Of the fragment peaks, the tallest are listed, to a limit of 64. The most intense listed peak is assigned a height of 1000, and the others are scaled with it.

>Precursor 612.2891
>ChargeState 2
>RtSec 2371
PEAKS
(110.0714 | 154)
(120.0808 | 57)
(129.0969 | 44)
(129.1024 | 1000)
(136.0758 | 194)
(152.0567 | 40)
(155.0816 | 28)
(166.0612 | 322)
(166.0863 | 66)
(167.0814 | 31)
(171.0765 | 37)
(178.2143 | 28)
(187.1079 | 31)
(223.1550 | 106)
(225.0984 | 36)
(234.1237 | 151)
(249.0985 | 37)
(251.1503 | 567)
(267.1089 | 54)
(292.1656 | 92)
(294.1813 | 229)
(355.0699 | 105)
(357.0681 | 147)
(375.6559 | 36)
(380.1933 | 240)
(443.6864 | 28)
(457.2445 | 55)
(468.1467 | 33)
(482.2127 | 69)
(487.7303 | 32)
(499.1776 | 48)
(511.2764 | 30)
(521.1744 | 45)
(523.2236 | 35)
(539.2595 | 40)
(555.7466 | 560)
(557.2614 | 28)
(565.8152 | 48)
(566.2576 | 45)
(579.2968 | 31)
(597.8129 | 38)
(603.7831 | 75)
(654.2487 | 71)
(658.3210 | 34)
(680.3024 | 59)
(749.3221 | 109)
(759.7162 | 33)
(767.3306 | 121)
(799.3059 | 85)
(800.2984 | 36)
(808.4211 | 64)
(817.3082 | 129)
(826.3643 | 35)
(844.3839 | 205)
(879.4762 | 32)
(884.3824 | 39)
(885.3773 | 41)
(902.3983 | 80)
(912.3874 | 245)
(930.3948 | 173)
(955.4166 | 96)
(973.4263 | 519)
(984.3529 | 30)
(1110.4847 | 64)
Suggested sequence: IHEGENSYKF
Est. probability: 0.99
Modified residues: none | Elemental formula: C55H78N14O18 | Share of listed intensity explained: 57% | Bond coverage: 8 of 9 | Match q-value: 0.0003 | Protein: Zinc finger protein 460 (ZNF460, Q14592) | Residues: 164-173 | Taxon: Homo sapiens | Measured neutral mass: 1222.564 Da
Annotated peaks: 251.1503 (b2); 555.7466 (y9²⁺); 973.4263 (y8); 912.3874 (b8-H2O); 380.1933 (b3); 294.1813 (y2); 844.3839 (y7); 136.0758 (imm Y); 930.3948 (b8); 110.0714 (imm H); 767.3306 (b7); 749.3221 (b7-H2O); 223.1550 (a2); 955.4166 (y8-H2O); 292.1656 (internal YK); 902.3983 (a8); 166.0863 (y1); 1110.4847 (y9); 680.3024 (b6); 120.0808 (imm F); 457.2445 (y3); 267.1089 (internal HE); 566.2576 (b5); 249.0985 (internal HE-H2O); 375.6559 (b7-NH3²⁺); 658.3210 (y5)

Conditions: The sample analysed here came from Homo sapiens. The sample: extract: HLA-I bound peptides (immunoprecipitation). The peptides under study were measured in the absence of a protease digestion step. Data were collected with HCD fragmentation on Orbitrap Fusion Lumos.